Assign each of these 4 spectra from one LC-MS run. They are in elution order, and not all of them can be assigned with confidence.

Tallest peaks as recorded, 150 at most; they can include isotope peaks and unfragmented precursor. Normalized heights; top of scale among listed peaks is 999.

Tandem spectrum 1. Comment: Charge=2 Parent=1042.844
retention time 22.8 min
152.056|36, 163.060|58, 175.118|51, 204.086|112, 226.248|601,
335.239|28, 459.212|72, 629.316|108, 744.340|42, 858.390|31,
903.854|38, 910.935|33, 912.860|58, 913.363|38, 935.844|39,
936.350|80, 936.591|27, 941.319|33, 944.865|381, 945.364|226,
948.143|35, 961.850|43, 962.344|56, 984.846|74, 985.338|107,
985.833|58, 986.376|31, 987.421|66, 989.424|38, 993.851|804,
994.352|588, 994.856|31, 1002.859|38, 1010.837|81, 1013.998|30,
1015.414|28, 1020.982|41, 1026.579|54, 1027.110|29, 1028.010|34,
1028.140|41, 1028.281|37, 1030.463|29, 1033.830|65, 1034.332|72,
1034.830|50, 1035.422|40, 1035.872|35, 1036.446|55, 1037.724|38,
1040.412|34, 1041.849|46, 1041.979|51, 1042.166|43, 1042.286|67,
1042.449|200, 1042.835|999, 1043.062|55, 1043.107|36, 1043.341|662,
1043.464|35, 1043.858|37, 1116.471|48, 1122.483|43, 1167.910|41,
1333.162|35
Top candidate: S[+79.9663]SC[+57.0215]NSGS[+79.9663]EEENDAVM[+15.9949]HR [doubtful]; or S[+79.9663]SC[+57.0215]NS[+79.9663]GSEEENDAVM[+15.9949]HR [doubtful]; or S[+79.9663]S[+79.9663]C[+57.0215]NSGSEEENDAVM[+15.9949]HR [doubtful]; or SS[+79.9663]C[+57.0215]NSGS[+79.9663]EEENDAVM[+15.9949]HR [doubtful]
Peak assignments (top candidate): 175.118 [y1] | 459.212 [y3] | 629.316 [y5] | 744.340 [y6] | 858.390 [y7] | 987.421 [y8] | 1116.471 [y9] | 993.851 [prec-H3PO4^2] | 1010.837 [prec-CH4SO^2] | 1033.830 [prec-H2O^2] | 1042.835 [prec^2] | 994.352 [prec-H3PO4^2 M+1] | 994.856 [prec-H3PO4^2 M+2] | 1034.332 [prec-H2O^2 M+1] | 1034.830 [prec-H2O^2 M+2] | 1043.341 [prec^2 M+1]

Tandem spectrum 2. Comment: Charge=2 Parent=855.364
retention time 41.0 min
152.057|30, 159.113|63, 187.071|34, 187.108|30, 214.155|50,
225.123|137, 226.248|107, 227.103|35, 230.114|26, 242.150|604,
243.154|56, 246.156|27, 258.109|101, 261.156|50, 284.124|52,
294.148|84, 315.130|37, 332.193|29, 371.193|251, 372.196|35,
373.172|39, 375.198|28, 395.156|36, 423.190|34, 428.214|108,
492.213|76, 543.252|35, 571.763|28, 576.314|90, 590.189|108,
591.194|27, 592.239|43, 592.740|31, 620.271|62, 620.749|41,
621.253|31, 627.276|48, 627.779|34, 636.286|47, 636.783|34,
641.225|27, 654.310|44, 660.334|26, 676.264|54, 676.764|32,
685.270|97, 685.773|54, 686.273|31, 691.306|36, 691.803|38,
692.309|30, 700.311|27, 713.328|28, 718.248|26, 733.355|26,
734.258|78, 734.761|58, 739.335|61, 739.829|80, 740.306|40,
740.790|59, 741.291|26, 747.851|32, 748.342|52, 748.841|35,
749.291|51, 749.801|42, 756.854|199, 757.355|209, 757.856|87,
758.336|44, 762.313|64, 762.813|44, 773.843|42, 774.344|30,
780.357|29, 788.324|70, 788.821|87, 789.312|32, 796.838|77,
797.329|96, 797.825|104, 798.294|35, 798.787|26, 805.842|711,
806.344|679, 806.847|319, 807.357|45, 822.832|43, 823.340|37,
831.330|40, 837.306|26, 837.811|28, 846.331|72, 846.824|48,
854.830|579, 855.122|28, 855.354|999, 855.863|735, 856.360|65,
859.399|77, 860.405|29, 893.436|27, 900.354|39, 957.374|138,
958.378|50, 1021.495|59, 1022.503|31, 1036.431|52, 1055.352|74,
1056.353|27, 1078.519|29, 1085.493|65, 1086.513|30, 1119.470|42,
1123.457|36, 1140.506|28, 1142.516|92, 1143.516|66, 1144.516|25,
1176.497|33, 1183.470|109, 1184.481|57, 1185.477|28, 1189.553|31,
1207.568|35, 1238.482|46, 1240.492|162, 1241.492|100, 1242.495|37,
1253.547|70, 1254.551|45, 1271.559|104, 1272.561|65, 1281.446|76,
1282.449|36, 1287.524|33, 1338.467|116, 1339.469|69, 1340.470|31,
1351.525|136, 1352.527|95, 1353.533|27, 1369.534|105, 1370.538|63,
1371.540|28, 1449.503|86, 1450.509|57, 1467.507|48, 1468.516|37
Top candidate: SVGEVDGGDHT[+79.9663]PFAGGK [fairly confident]
Peak assignments: 261.156 [y3] | 332.193 [y4] | 576.314 [y6] | 1123.457 [y11] | 1238.482 [y12] | 762.313 [y15^2] | 187.108 [b2] | 373.172 [b4] | 740.306 [y7-NH3] | 1140.506 [y12-H3PO4] | 713.328 [y15-H3PO4^2] | 1036.431 [b11-H3PO4] | 159.113 [a2] | 762.813 [y15^2 M+1]

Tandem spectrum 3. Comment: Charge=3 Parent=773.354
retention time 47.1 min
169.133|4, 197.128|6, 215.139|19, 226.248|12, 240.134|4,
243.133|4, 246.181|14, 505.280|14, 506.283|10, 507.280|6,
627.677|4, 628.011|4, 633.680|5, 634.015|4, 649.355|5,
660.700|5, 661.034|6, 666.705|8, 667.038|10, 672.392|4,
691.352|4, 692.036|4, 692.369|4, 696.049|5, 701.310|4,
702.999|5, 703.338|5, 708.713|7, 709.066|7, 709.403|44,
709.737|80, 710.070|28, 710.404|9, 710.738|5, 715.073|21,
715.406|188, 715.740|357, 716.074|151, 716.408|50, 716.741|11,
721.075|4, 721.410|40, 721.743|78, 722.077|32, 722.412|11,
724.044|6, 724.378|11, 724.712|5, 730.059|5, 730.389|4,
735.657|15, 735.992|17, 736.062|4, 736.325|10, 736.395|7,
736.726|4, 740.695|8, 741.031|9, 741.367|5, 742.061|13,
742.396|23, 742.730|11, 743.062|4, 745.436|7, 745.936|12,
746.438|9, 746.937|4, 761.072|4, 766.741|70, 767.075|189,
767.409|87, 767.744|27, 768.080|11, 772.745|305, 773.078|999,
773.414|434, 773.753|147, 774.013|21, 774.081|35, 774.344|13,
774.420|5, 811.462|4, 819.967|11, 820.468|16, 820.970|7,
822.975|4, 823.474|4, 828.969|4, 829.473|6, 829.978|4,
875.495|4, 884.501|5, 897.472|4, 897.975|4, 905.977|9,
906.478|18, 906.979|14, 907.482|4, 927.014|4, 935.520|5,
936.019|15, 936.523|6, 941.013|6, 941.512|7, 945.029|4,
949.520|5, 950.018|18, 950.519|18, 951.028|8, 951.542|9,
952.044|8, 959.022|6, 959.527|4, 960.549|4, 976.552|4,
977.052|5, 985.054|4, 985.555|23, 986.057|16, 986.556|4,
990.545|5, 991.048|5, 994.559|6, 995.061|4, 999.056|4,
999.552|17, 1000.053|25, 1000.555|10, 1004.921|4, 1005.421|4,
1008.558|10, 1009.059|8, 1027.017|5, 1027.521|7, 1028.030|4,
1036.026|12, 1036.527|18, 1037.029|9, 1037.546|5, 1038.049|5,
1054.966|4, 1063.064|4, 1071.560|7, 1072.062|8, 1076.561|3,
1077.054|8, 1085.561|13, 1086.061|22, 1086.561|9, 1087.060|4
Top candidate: IPVDNYSQPSHSNELVSHS[+79.9663]K [doubtful]; or IPVDNYSQPSHSNELVS[+79.9663]HSK [doubtful]; or IPVDNYSQPSHS[+79.9663]NELVSHSK [doubtful]; or IPVDNYSQPS[+79.9663]HSNELVSHSK [doubtful]
Peak assignments (top candidate): 701.310 [y12^2] | 1004.921 [y17^2] | 735.657 [y19^3] | 740.695 [prec-H3PO4^3] | 735.992 [y19^3 M+1] | 736.325 [y19^3 M+2] | 741.031 [prec-H3PO4^3 M+1] | 741.367 [prec-H3PO4^3 M+2] | 1005.421 [y17^2 M+1]

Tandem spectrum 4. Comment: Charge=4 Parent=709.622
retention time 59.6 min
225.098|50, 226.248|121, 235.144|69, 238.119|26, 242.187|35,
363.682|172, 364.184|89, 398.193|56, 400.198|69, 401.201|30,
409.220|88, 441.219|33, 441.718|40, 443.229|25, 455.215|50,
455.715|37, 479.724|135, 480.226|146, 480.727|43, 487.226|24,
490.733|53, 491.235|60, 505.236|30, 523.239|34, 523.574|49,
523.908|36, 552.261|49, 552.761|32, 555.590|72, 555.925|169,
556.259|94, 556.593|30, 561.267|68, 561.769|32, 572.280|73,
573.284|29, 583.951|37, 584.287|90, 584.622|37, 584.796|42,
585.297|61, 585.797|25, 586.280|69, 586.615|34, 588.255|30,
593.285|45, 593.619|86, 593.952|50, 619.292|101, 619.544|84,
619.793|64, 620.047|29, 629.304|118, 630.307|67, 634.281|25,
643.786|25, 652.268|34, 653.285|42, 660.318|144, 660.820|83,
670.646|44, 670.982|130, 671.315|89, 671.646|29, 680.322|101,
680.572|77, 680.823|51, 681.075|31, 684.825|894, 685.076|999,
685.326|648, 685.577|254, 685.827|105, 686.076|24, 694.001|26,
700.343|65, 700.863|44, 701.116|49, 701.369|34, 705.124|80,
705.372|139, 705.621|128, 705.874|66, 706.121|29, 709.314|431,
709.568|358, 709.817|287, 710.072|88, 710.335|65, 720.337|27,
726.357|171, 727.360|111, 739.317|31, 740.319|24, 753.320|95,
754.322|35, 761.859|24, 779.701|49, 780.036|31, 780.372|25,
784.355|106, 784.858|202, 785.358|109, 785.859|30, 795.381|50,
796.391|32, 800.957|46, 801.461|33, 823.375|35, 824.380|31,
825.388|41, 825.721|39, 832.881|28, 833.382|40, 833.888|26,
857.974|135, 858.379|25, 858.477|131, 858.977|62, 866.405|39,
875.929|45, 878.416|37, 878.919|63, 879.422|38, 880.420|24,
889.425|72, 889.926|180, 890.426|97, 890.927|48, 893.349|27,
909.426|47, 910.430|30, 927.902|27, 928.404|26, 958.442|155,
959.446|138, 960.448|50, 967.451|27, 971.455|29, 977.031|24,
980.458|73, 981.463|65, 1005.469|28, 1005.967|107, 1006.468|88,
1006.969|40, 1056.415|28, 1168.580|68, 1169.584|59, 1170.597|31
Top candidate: IKKPILLIHGEEDNNPGTLTM[+15.9949]QSDR [fairly confident]
Peak assignments: 505.236 [y4] | 652.268 [y5] | 753.320 [y6] | 866.405 [y7] | 967.451 [y8] | 561.267 [y10^2] | 242.187 [b2] | 800.957 [b14^2] | 857.974 [b15^2] | 487.226 [y4-H2O] | 552.261 [y10-H2O^2] | 977.031 [b18-NH3^2] | 705.124 [prec-H2O^4] | 705.372 [prec-NH3^4] | 552.761 [y10-H2O^2 M+1] | 561.769 [y10^2 M+1] | 705.621 [prec-NH3^4 M+1] | 705.874 [prec-NH3^4 M+2] | 706.121 [prec-NH3^4 M+3] | 754.322 [y6 M+1] | 801.461 [b14^2 M+1] | 858.477 [b15^2 M+1] | 858.977 [b15^2 M+2]

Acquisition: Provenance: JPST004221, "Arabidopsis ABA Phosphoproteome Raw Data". Sample origin: Arabidopsis thaliana. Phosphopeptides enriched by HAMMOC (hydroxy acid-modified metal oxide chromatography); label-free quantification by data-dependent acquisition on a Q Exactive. Experimental condition: strain: Col-0; genotype: wild type; material: shoot; treatment: abscisic acid (ABA); dose: 50 µM; time: 90 min; extract: phosphopeptide enrichment (HAMMOC). Protease: trypsin. The fragmentation method was HCD, and the measurements were made on Q Exactive.